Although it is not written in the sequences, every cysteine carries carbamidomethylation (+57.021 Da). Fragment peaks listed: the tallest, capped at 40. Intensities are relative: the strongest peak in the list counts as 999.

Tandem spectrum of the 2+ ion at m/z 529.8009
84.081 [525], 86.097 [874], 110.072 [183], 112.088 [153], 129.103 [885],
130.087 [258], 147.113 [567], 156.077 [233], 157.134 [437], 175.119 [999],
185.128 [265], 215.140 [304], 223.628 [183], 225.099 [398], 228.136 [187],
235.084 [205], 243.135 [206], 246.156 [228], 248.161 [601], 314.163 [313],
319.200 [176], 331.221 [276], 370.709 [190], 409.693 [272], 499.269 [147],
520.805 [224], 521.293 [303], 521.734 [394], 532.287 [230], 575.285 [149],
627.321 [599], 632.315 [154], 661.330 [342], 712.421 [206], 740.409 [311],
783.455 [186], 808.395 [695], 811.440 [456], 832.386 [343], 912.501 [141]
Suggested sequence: RDQVQLATK (confident)
Mods: none
Elemental formula: C44H79N15O15
Error: -0.7 ppm
Bonds covered: 5 of 8
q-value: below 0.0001
Taxon: Frankia alni
Precursor neutral mass: 1057.587 Da
Ions assigned:
84.081 [525] "imm K-NH3", 86.097 [874] "imm L/I", 110.072 [183] "?", 112.088 [153] "imm R-NH3", 129.103 [885] "y1-H2O",
130.087 [258] "y1-NH3", 147.113 [567] "y1", 156.077 [233] "?", 157.134 [437] "?", 175.119 [999] "?",
185.128 [265] "?", 215.140 [304] "?", 223.628 [183] "?", 225.099 [398] "?", 228.136 [187] "?",
235.084 [205] "?", 243.135 [206] "?", 246.156 [228] "?", 248.161 [601] "y2", 314.163 [313] "b5^2",
319.200 [176] "y3", 331.221 [276] "?", 370.709 [190] "b6^2", 409.693 [272] "?", 499.269 [147] "b4",
520.805 [224] "prec-H2O^2", 521.293 [303] "prec-NH3^2", 521.734 [394] "?", 532.287 [230] "?", 575.285 [149] "?",
627.321 [599] "b5", 632.315 [154] "?", 661.330 [342] "?", 712.421 [206] "?", 740.409 [311] "b6",
783.455 [186] "a7", 808.395 [695] "?", 811.440 [456] "b7", 832.386 [343] "?", 912.501 [141] "b8"

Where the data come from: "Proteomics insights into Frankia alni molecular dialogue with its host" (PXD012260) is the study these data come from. This one is from Frankia alni ACN14a. The sample: strain: ACN14a. The proteins underwent trypsin digestion. The peptides were measured on Q Exactive.